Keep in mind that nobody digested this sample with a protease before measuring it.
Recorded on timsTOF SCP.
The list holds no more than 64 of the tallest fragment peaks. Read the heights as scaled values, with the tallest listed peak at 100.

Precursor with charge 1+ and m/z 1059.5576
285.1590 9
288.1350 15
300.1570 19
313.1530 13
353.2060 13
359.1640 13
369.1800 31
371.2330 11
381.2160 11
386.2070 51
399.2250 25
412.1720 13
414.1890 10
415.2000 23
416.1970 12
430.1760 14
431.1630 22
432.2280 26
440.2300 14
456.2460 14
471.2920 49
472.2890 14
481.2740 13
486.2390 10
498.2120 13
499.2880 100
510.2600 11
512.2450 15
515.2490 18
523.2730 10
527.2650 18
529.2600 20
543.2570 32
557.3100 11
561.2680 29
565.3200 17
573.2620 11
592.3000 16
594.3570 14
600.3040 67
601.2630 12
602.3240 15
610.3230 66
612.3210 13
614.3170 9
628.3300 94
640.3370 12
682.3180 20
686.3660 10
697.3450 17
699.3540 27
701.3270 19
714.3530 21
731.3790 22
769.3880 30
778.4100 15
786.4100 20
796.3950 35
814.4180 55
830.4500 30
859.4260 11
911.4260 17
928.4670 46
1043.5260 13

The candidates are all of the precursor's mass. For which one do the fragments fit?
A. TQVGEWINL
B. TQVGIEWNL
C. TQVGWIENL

Answer: B
Matched b and y ions: 7 for A, 9 for B and 5 for C.

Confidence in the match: 99%
Interpreted peaks: 499.29 b5+ | 628.33 b6+ | 610.32 b6-H2O+ | 814.42 b7+ | 386.21 b4+ | 471.29 a5+ | 928.47 b8+ | 543.26 y4-H2O+ | 369.18 b4-NH3+ | 830.45 y7+ | 561.27 y4+ | 432.23 y3+ | 399.23 internal VGIE | 731.38 y6+ | 714.35 y6-NH3+ | 300.16 internal GIE | 911.43 b8-NH3+ | 430.18 internal EWN | 472.29 a5+ iso1 | 412.17 internal EWN-H2O | 486.24 internal GIEW | 285.16 internal QVG